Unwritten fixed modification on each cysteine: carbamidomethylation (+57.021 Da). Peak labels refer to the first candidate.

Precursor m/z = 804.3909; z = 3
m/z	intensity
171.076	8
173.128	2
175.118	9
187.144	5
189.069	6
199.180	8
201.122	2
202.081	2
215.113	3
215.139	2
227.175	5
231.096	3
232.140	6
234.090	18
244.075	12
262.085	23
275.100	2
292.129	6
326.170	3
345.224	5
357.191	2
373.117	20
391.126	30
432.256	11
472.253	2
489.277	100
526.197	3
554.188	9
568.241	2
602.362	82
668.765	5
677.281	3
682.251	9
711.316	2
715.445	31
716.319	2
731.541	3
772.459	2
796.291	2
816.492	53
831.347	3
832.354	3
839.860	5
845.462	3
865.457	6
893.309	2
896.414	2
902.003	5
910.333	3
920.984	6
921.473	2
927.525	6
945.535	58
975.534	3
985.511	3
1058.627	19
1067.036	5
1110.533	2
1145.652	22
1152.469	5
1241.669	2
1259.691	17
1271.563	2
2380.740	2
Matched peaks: int(SL-CO) 173.13 | y(1) 175.12 | int(TL-CO) 187.14 | int(LL-CO) 199.18 | int(SL) 201.12 | int(NS) 202.08 | y(2)-NH3 215.11 | int(TL) 215.14 | int(LL) 227.18 | int(TE) 231.10 | y(2) 232.14 | a(2) 234.09 | b(2)-H2O 244.08 | b(2) 262.09 | int(YQ) 292.13 | y(3) 345.22 | b(3)-H2O 373.12 | b(3) 391.13 | y(4) 432.26 | y(5)-NH3 472.25 | y(5) 489.28 | a(4) 526.20 | b(4) 554.19 | y(6) 602.36 | b(10)-NH3++ 668.77 | b(10)++ 677.28 | b(5) 682.25 | y(7) 715.45 | b(6) 796.29 | y(8) 816.49 | b(13)-H2O++ 839.86 | y(15)++ 865.46 | b(7)-NH3 893.31 | b(7) 910.33 | y(16)-NH3++ 920.98 | y(9)-H2O 927.53 | y(9) 945.54 | y(10) 1058.63 | y(18)-NH3++ 1067.04 | y(11) 1145.65 | b(8) 1152.47 | y(12) 1259.69
Suggested sequence: CTEYQNNK[GG]NSLETLLGSIGR, probability 0.99
Mods: a diglycine remnant of ubiquitin on K8 | Formula: C99H163N31O37S | Monoisotopic mass: 2410.1547 Da | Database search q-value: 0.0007 | Source protein: COMM domain-containing protein 3 (Commd3, Q63829) | Position in protein: 101-120 | Protein's organism: Mus musculus | Neutral mass: 2410.151 Da | Peptide ends: one end was not made by the enzyme | Stretches of unproven order: C1-T2

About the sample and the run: Species sampled: Mus musculus. Conditions of this sample: material: macrophages; treatment: interleukin-4; extract: K-ε-GG ubiquitin remnant peptide enrichment. Proteins were digested with trypsin. Instrument used: Q Exactive. Fragmentation used: HCD.